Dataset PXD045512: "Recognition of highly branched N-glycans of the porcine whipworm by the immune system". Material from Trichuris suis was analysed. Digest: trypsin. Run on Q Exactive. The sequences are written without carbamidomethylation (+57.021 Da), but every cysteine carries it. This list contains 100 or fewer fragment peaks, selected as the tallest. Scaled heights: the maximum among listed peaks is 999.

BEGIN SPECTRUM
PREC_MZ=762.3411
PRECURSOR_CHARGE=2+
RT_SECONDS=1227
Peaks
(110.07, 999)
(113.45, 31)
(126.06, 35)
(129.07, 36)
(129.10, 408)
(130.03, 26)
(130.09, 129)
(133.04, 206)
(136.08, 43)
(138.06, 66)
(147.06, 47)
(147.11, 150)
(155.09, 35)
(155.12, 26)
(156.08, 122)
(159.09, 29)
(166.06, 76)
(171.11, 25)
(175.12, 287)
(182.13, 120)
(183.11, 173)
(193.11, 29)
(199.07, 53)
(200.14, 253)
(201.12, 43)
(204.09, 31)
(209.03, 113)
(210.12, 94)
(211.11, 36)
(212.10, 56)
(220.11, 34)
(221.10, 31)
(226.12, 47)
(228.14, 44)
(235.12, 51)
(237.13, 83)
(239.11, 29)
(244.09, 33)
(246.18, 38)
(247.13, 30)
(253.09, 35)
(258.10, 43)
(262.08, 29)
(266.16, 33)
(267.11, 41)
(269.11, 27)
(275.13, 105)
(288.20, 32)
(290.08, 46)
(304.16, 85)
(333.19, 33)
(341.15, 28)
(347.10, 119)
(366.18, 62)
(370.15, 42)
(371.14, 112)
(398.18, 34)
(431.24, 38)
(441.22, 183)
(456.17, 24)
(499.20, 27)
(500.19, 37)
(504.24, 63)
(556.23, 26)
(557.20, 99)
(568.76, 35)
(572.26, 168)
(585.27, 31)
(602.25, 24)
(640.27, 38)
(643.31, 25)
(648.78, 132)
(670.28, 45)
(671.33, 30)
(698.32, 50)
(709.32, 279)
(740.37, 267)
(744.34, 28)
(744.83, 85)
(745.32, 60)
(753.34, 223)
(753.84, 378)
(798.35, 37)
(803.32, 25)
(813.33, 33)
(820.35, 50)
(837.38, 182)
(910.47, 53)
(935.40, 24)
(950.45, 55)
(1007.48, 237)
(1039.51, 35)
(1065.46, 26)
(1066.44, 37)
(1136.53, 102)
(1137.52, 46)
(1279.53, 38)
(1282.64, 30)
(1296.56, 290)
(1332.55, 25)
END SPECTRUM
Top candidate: QVCEGLQHMHER
Estimated probability: 0.90
Elemental formula: C61H98N22O20S2
Calculated mass: 1522.6769 Da
Precursor mass error: -6.1 ppm
Bonds covered: 10 of 11
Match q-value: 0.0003
Order not fixed by the main ion series: G5-L6
Peak identities:
110.07  immonium H
133.04  immonium C(cam)
171.11  int. GL
175.12  y1
200.14  a2
210.12  b2-18
211.11  b2-17
228.14  b2
239.11  int. HE-28
262.08  int. CE-28
267.11  int. HE
269.11  int. HM
290.08  int. CE
304.16  y2
347.10  int. CEG
370.15  b3-18
371.14  b3-17
441.22  y3
499.20  b4-18
500.19  b4-17
504.24  y8(2+)
557.20  b5-17
568.76  y9(2+)
572.26  y4
602.25  b10-17(2+)
640.27  y10-17(2+)
648.78  y10(2+)
670.28  b6-17
698.32  y11(2+)
709.32  y5
753.34  precursor-18(2+)
753.84  precursor-17(2+)
798.35  b7-17
820.35  y6-17
837.38  y6
935.40  b8-17
1007.48  y8
1065.46  b9-18
1066.44  b9-17
1136.53  y9
1279.53  y10-17
1296.56  y10
1332.55  b11-17